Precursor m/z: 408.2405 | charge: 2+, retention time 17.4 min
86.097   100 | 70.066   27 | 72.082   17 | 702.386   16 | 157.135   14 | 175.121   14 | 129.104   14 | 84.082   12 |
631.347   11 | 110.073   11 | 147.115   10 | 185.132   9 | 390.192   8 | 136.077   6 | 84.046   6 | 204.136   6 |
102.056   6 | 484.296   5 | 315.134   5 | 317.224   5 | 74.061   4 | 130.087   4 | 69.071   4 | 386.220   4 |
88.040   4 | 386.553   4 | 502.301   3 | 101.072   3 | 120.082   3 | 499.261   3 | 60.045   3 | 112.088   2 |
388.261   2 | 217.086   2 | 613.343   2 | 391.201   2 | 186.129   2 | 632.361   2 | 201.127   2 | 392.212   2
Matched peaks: 147.115: y1 +K, 204.136: y2 +G, 317.224: y3 +L, 388.261: y4 +A, 502.301: y5 +N, 631.347: y6 +E, 702.386: y7 +A, 185.132: b2 +IA, 499.261: b5 +ENA, 129.104: y1-H2O, 130.087: y1-NH3, 613.343: y6-H2O, 157.135: a2, 315.134: internal-AEN, 84.046: Imm-E-H2O, 84.082: Imm-K-NH3, 86.097: Imm-L/I, 102.056: Imm-E
Best hit: IAENALGK, very strong, 99%
Elemental formula: C35H62N10O12; Precursor error: +14.2 ppm; Backbone bonds with an ion: 7 of 7; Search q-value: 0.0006; Protein match: Heterogeneous nuclear ribonucleoprotein H3 (HNRNPH3, P31942); Residues: 69-76; Precursor neutral mass: 814.466 Da

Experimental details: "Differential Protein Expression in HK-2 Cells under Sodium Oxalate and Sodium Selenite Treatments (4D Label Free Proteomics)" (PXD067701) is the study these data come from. The sample was sourced from Homo sapiens. The sample: strain: HK-2; material: cells; treatment: sodium oxalate. Protease for the digest: trypsin. Instrument used: Q Exactive. Fragmentation used: HCD.